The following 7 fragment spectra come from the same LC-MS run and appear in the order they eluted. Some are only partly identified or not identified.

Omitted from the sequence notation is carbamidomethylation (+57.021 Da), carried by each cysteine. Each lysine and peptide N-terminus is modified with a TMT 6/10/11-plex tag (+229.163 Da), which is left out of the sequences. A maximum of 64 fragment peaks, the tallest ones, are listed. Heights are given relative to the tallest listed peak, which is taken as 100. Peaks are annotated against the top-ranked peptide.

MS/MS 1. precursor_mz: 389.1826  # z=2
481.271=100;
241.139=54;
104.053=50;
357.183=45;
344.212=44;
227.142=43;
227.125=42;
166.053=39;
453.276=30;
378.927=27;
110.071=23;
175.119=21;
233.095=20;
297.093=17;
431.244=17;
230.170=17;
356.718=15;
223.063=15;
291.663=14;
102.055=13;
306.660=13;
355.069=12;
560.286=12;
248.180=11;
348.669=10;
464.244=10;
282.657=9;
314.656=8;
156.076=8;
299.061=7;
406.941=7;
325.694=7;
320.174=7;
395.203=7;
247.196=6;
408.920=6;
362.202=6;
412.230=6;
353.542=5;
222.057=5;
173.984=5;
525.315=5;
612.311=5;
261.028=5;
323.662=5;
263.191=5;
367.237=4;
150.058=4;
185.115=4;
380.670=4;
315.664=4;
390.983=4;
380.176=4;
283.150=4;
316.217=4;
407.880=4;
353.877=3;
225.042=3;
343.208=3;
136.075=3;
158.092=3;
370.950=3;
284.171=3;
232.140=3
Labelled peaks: -
Match: unidentified

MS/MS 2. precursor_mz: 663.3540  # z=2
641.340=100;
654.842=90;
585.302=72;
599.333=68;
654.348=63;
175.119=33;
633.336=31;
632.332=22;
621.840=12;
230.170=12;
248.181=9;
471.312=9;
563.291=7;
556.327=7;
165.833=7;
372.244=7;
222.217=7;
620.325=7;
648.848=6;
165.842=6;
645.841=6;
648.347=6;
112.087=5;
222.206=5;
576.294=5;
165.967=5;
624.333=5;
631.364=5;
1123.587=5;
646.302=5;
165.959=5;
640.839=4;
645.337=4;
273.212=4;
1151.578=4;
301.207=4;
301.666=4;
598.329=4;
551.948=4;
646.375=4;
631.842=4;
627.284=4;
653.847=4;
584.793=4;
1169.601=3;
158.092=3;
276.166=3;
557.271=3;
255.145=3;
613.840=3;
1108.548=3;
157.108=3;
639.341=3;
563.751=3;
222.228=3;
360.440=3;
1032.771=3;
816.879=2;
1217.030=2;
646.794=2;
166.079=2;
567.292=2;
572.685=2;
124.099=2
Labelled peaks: -
Match: not identified

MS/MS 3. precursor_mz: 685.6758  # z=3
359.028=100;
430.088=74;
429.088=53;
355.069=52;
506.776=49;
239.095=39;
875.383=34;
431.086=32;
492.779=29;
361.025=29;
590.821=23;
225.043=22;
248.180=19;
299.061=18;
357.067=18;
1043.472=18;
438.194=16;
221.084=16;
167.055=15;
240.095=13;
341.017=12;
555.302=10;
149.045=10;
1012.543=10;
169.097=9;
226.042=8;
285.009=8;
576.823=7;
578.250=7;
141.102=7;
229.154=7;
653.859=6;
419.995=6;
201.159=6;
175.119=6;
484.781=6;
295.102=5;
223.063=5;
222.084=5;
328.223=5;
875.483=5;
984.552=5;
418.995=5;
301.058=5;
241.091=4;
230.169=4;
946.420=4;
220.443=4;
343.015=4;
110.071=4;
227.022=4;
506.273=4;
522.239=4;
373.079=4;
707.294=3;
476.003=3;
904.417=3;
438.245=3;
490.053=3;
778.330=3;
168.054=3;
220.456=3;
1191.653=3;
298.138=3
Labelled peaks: -
Match: unidentified

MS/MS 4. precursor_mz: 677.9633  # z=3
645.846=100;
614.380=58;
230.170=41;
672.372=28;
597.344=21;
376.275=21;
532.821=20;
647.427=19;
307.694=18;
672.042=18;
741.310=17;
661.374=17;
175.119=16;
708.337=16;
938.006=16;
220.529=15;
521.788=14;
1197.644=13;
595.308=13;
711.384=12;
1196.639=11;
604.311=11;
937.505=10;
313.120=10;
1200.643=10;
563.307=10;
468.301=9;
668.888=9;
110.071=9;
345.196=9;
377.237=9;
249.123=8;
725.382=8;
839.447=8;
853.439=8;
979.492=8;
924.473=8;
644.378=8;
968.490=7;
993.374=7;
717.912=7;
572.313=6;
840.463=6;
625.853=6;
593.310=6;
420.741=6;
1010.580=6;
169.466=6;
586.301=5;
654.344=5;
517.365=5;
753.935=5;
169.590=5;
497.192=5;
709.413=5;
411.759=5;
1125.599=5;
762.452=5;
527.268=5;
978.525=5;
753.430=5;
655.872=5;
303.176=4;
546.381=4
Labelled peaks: 175.12 y1; 230.17 tag ion; 497.19 y8 2+; 654.34 b3; 725.38 b4; 853.44 b6; 924.47 b7; 993.37 y8
Match: YFNAAGADPDMECGER
Certainty: leaning
Competing matches: -

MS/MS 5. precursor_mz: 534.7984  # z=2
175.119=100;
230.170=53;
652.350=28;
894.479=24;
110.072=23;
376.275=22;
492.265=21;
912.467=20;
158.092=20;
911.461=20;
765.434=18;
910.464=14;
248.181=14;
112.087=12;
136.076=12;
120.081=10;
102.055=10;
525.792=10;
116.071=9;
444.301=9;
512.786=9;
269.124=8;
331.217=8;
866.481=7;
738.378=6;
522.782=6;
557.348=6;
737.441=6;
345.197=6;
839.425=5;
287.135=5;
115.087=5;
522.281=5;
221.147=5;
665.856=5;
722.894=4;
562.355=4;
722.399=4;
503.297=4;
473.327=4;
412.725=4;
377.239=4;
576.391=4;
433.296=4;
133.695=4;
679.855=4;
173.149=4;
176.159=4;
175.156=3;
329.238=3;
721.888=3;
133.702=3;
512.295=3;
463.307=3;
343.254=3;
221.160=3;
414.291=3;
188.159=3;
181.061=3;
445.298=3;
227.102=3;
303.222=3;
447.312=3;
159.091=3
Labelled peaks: -
Match: no confident match

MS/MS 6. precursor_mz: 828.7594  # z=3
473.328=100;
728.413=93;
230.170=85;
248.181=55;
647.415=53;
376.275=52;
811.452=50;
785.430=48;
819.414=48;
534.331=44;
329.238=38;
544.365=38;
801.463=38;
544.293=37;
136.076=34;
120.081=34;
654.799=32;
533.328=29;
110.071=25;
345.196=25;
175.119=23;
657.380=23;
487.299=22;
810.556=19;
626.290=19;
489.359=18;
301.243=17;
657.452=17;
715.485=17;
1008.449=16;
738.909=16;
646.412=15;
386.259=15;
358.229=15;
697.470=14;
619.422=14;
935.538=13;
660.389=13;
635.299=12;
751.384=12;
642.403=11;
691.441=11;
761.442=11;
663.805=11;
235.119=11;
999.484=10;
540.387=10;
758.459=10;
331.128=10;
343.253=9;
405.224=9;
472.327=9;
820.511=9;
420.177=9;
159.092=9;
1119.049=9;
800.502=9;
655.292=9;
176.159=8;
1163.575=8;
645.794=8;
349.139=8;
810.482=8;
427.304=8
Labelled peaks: -
Match: not identified

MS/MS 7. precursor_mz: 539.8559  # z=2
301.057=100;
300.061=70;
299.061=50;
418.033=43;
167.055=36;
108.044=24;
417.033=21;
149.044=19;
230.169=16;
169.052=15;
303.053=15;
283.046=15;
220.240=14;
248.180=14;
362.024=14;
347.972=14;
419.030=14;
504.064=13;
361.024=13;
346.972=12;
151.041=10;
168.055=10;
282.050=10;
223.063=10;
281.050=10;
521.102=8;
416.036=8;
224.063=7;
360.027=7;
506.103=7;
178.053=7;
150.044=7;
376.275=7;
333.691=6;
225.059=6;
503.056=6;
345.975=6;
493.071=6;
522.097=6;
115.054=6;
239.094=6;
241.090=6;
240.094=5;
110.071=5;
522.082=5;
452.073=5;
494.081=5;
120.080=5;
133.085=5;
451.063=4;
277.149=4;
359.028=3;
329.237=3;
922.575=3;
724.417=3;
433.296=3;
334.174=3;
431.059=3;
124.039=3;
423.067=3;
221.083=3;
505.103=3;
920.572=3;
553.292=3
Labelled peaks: -
Match: unidentified

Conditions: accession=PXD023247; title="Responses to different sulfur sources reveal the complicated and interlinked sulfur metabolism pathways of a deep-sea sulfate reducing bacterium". Sampled organism(s): Oceanidesulfovibrio marinus. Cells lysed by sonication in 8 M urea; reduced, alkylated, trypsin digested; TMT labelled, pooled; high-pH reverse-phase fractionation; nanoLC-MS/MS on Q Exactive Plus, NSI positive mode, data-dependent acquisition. The sample: run type: fraction series; strain: CS1; material: cells. Digested with trypsin. The fragmentation method was HCD, and the measurements were made on Q Exactive Plus.